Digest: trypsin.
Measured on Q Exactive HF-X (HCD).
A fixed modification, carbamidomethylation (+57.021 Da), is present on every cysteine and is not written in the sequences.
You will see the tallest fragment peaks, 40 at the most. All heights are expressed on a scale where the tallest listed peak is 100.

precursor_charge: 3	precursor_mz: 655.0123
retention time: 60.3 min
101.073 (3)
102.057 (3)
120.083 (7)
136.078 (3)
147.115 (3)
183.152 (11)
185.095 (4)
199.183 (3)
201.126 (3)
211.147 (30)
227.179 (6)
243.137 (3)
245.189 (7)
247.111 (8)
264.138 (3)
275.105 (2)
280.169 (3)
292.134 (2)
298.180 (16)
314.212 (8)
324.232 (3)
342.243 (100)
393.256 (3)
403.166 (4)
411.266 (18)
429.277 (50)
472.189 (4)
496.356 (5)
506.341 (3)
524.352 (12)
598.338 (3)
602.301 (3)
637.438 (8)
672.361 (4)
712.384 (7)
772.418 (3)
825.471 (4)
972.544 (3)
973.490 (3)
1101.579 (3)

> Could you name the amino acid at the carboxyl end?
K = lysine.

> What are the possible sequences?
QYQSILEEFLNSHNIK [high, 99%]

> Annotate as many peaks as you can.
101.073 is a1 | 102.057 is immonium E | 120.083 is immonium F | 136.078 is immonium Y | 147.115 is y1 | 264.138 is a2 | 275.105 is b2-NH3 | 292.134 is b2 | 403.166 is b3-NH3 | 598.338 is y5 | 602.301 is b5-H2O | 672.361 is y11 2+ | 712.384 is y6 | 772.418 is y13 2+ | 825.471 is y7 | 972.544 is y8 | 1101.579 is y9